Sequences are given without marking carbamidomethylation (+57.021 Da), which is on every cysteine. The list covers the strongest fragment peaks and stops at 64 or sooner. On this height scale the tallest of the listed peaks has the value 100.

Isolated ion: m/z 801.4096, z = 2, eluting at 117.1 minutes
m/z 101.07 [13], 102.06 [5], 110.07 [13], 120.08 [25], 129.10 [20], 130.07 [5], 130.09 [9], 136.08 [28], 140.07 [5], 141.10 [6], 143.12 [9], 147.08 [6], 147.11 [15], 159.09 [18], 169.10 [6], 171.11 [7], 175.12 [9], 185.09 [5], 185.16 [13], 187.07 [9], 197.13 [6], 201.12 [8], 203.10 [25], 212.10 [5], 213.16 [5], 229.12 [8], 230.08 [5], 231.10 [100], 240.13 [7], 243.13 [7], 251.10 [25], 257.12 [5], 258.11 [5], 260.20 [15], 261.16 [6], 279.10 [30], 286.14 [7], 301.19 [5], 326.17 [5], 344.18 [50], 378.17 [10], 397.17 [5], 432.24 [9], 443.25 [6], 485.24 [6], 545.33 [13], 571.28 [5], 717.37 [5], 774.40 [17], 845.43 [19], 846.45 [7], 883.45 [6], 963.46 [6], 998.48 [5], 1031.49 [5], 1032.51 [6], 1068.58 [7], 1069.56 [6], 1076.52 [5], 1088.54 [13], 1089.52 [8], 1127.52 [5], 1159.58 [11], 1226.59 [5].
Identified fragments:
- 147.11: y1
- 260.20: y2
- 432.24: y4
- 545.33: y5
- 717.37: y7
- 774.40: y8
- 845.43: y9
- 1088.54: y11
- 1159.58: y12
- 231.10: b2
- 344.18: b3
- 443.25: b4
- 129.10: y1-18
- 130.09: y1-17
- 571.28: y12-18(2+)
- 326.17: b3-18
- 203.10: a2
- 143.12: internal VA-28
- 171.11: internal VA
- 185.16: internal LV-28
- 201.12: internal DI-28
- 213.16: internal LV
- 229.12: internal DI
- 230.08: internal GGD
- 286.14: internal GDI
- 102.06: Imm-E
- 159.09: Imm-W
Proposed peptides:
1) TELVAGWAGGDIGDLK	secure
Modifications: none; Chemical formula: C71H112N18O24; Calculated monoisotopic mass: 1600.8097 Da; Cleavages seen: 11 of 15; Measured neutral mass: 1600.805 Da; Residues the ladder does not order: T1-E2, G6-W7, G10-D11, G13-D14

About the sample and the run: Protein cleavage by trypsin. Acquisition details: instrument Q Exactive, fragmentation HCD.